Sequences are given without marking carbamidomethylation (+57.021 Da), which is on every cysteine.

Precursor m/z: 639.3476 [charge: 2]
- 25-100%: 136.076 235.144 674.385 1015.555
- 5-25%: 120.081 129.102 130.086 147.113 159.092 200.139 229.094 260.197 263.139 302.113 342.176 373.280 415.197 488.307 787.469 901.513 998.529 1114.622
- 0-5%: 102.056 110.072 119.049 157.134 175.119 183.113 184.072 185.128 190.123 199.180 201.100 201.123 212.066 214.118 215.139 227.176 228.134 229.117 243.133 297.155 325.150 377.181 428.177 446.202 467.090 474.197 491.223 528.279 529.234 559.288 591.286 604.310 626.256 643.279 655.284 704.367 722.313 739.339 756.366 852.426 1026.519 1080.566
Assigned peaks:
y(1) +K	147.113
y(2) +L	260.197
y(3) +L	373.280
y(4) +D	488.307
y(5) +W	674.385
y(6) +I	787.469
y(7) +N	901.513
y(8) +N	1015.555
y(9) +V	1114.622
b(2) +YV	263.139
b(3) +N	377.181
b(4) +N	491.223
b(5) +I	604.310
y(1)-H2O	129.102
y(1)-NH3	130.086
y(8)-NH3	998.529
b(4)-NH3	474.197
a(2)	235.144
internal LL-CO	199.180
internal NI-CO	200.139
internal DL-CO	201.123
internal VN	214.118
internal LL	227.176
internal NI	228.134
internal NN	229.094
internal DL	229.117
internal WD	302.113
internal NNI	342.176
internal IWD	415.197
internal IWDL	528.279
immonium Y	136.076
immonium W	159.092
Candidates:
1. YVNNIWDLLK, probability 99%
Mods: none; Formula: C61H92N14O16; Backbone bonds with an ion: 9 of 9; Stretches of unproven order: none

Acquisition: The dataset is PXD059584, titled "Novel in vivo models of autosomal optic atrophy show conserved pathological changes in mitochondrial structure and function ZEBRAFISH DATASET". Organism of origin: Danio rerio. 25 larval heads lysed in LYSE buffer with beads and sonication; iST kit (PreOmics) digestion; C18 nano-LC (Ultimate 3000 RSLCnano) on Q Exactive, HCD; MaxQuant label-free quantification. Sample details: material: larval heads. Protease for the digest: trypsin. The instrument was Q Exactive. The software merged each recognised isotope cluster into one peak at charge 1.